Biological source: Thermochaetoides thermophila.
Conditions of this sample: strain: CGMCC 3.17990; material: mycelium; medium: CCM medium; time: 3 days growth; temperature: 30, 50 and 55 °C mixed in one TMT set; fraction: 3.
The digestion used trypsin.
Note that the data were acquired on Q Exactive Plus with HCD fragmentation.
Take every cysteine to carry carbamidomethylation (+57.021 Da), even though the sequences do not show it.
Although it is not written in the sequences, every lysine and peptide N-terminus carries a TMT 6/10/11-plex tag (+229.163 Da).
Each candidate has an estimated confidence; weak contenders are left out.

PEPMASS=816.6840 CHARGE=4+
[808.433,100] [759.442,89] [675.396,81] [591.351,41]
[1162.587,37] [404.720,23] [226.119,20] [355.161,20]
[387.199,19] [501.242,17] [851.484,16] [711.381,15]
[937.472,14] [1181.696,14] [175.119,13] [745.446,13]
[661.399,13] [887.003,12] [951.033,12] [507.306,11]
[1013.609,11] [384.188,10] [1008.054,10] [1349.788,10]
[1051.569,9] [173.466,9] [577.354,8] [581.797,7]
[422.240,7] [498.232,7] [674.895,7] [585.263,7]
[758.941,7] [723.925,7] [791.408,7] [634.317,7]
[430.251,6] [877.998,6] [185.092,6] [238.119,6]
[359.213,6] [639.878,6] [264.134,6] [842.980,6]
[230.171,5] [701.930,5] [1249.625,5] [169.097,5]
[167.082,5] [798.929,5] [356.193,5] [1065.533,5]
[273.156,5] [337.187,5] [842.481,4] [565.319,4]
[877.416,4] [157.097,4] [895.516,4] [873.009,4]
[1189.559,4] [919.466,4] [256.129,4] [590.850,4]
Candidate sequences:
1. EAPKEPAPAPAPSAQNSPQEPPINPDR: confident, 99%
Modifications: only the fixed ones
Mass error: +2.5 ppm
Explained intensity: 88%
Cleavages seen: 20 of 26
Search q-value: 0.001
Source protein: THO complex subunit 2 (CTHT_0037990, G0S891)
Taxon: Chaetomium thermophilum
Stretches of unproven order: P3-E5, P6-A7, P12-S13, P22-I23, P25-D26
What each peak is:
[808.433,100] [y7] [759.442,89] [b11^2] [675.396,81] [b9^2] [591.351,41] [b7^2]
[1162.587,37] [y10] [404.720,23] [y7^2] [226.119,20] [internal PQ] [355.161,20] [internal PQE]
[387.199,19] [y3] [501.242,17] [y4] [851.484,16] [b13^2] [711.381,15] [y6]
[937.472,14] [y8] [1181.696,14] [b7] [175.119,13] [y1] [745.446,13] [n/a]
[661.399,13] [n/a] [887.003,12] [b14^2] [951.033,12] [b15^2] [507.306,11] [b5^2]
[1013.609,11] [b5] [384.188,10] [internal PSAQ] [1008.054,10] [b16^2] [1349.788,10] [b9]
[1051.569,9] [b17^2] [173.466,9] [n/a] [577.354,8] [n/a] [581.797,7] [y10^2]
[422.240,7] [internal PPIN] [498.232,7] [internal PSAQN] [674.895,7] [n/a] [585.263,7] [internal PSAQNS]
[758.941,7] [n/a] [723.925,7] [b10^2] [791.408,7] [y7-NH3] [634.317,7] [internal PPINPD]
[430.251,6] [b2] [877.998,6] [b14-H2O^2] [185.092,6] [internal PS] [238.119,6] [internal APS-H2O]
[359.213,6] [b1] [639.878,6] [b8^2] [264.134,6] [n/a] [842.980,6] [b13-H2O^2 M+1]
[230.171,5] [tag ion] [701.930,5] [n/a] [1249.625,5] [y11] [169.097,5] [internal AP]
[167.082,5] [internal PS-H2O] [798.929,5] [n/a] [356.193,5] [y6^2] [1065.533,5] [y9]
[273.156,5] [n/a] [337.187,5] [internal PAPA] [842.481,4] [b13-H2O^2] [565.319,4] [n/a]
[877.416,4] [n/a] [157.097,4] [internal PS-CO] [895.516,4] [n/a] [873.009,4] [n/a]
[1189.559,4] [n/a] [919.466,4] [y8-H2O] [256.129,4] [internal APS] [590.850,4] [n/a]